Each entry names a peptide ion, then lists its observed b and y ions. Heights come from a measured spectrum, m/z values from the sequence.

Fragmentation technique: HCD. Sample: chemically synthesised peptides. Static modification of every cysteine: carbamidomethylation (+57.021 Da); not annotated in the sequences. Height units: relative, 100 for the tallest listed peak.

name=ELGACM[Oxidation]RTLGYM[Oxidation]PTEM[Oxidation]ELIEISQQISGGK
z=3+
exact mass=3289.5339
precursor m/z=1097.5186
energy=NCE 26
peak_mz, height, label
147.113, 7, y1
204.134, 5, y2
261.156, 20, y3
348.188, 52, y4
461.272, 14, y5
589.330, 16, y6
634.792, 6, b11++
708.309, 16, b12++
717.389, 12, y7
804.421, 91, y8
871.881, 10, b15++
917.505, 56, y9
935.407, 7, b8
938.472, 70, y17++
945.399, 10, b16++
1009.920, 22, b17++
1011.990, 16, y18++
1046.548, 100, y10
1048.491, 38, b9
1066.462, 29, b18++
1105.513, 12, b10
1123.004, 19, b19++
1159.632, 62, y11
1187.525, 13, b20++
1268.576, 26, b11
1272.716, 22, y12
1351.613, 20, b23++
1401.758, 19, y13
1415.612, 59, b12
1548.794, 10, y14
1875.937, 7, y17

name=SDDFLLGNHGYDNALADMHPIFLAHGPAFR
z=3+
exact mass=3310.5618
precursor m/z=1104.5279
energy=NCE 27
peak_mz, height, label
175.119, 9, y1
318.093, 10, b3
465.162, 10, b4
490.277, 7, y4
547.299, 20, y5
578.246, 19, b5
613.346, 33, y11++
681.875, 14, y12++
684.358, 18, y6
747.395, 25, y13++
755.395, 16, y7
840.427, 8, y15++
868.479, 9, y8
909.900, 13, b17++
989.509, 11, y18++
1015.547, 13, y9
1043.950, 28, b19++
1056.474, 9, b10
1149.018, 8, b21++
1157.065, 17, y21++
1225.684, 100, y11
1282.616, 8, y23++
1311.127, 21, y24++
1367.669, 14, y25++
1818.793, 9, b17
1949.833, 9, b18

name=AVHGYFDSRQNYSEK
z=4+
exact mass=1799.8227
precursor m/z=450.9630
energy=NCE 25
peak_mz, height, label
147.113, 10, y1
171.113, 1, b2
182.097, 1, y3++
263.629, 2, y4++
264.632, 1, b5++
276.155, 4, y2
308.172, 5, b3
338.166, 1, b6++
363.187, 24, y3
365.193, 9, b4
387.853, 1, b10+++
395.680, 6, b7++
425.198, 4, y10+++
425.867, 2, b11+++
439.196, 1, b8++
462.730, 3, y7++
480.221, 1, b12+++
506.246, 64, y8++
509.232, 1, b13+++
517.246, 2, b9++
526.251, 5, y4
528.257, 21, b5
544.246, 8, y13+++
552.246, 1, b14+++
563.760, 100, y9++
577.269, 9, y14+++
581.275, 8, b10++
637.294, 15, y10++
638.297, 30, b11++
640.294, 1, y5
675.325, 5, b6
718.826, 1, y11++
719.829, 1, b12++
747.336, 5, y12++
763.345, 1, b13++
768.352, 1, y6
790.352, 3, b7

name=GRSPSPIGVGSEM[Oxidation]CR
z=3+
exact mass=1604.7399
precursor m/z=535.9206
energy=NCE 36
peak_mz, height, label
175.119, 21, y1
291.653, 51, b6++
301.162, 7, b3
376.706, 10, b8++
482.185, 19, y3
485.247, 100, b5
582.299, 7, b6
611.228, 11, y4
695.383, 26, b7
698.260, 28, y5
752.405, 98, b8
755.281, 86, y6
854.349, 10, y7
911.371, 32, y8

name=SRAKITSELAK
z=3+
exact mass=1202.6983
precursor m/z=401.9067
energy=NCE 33
peak_mz, height, label
147.113, 78, y1
218.150, 43, y2
222.140, 6, b4++
244.140, 18, b2
278.682, 28, b5++
315.178, 14, b3
329.206, 5, b6++
331.234, 20, y3
372.722, 7, b7++
437.243, 8, b8++
443.272, 100, b4
460.277, 12, y4
493.785, 6, b9++
529.304, 5, b10++
547.309, 43, y5
556.357, 15, b5
648.356, 48, y6
657.404, 8, b6
761.440, 6, y7
873.479, 25, b8

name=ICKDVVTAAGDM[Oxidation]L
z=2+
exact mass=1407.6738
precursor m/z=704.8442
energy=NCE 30
peak_mz, height, label
132.102, 11, y1
274.122, 62, b2
279.137, 100, y2
394.164, 29, y3
402.217, 9, b3
444.236, 14, b8++
451.186, 49, y4
479.755, 10, b9++
508.266, 6, b10++
517.244, 42, b4
522.223, 88, y5
565.779, 69, b11++
593.260, 50, y6
616.312, 93, b5
639.297, 15, b12++
648.302, 7, y12++
694.308, 55, y7
715.381, 87, b6
793.376, 17, y8
816.428, 33, b7
887.466, 43, b8
958.503, 39, b9
1015.524, 10, b10
1130.551, 35, b11
1135.566, 14, y11
1277.586, 4, b12
1295.597, 8, y12

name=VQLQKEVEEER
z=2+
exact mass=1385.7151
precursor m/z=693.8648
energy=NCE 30
peak_mz, height, label
175.119, 14, y1
228.134, 100, b2
304.162, 27, y2
341.218, 25, b3
433.204, 13, y3
459.730, 11, y7++
469.277, 8, b4
523.759, 7, y8++
562.247, 15, y4
580.301, 56, y9++
644.331, 37, y10++
661.315, 25, y5
726.414, 7, b6
790.358, 54, y6
825.483, 4, b7
918.453, 68, y7
954.525, 2, b8
1046.511, 59, y8
1083.568, 9, b9
1159.595, 87, y9

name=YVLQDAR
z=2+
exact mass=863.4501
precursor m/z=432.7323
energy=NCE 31
peak_mz, height, label
175.119, 18, y1
246.156, 54, y2
263.139, 17, b2
301.666, 4, y5++
361.183, 12, y3
489.242, 21, y4
602.326, 100, y5
619.309, 2, b5
701.394, 16, y6

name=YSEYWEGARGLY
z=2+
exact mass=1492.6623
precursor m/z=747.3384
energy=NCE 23
peak_mz, height, label
182.081, 20, y1
251.103, 25, b2
295.165, 4, y2
352.187, 5, y3
380.145, 43, b3
476.238, 3, y8++
508.288, 16, y4
543.209, 26, b4
557.769, 5, y9++
571.749, 3, b9++
579.325, 8, y5
600.259, 19, b10++
622.291, 9, y10++
636.346, 78, y6
656.801, 35, b11++
665.807, 4, y11++
729.288, 19, b5
765.389, 87, y7
858.330, 13, b6
915.352, 2, b7
951.468, 100, y8
986.389, 4, b8
1114.532, 53, y9
1142.490, 13, b9
1199.512, 10, b10
1243.574, 25, y10
1312.596, 13, b11
1330.606, 14, y11

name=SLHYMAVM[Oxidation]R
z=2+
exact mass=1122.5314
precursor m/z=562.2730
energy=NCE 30
peak_mz, height, label
175.119, 8, y1
201.123, 3, b2
338.182, 43, b3
462.215, 100, y7++
492.260, 9, y4
501.246, 10, b4
518.757, 3, y8++
623.300, 34, y5
632.286, 3, b5
703.323, 3, b6
786.364, 57, y6
923.423, 10, y7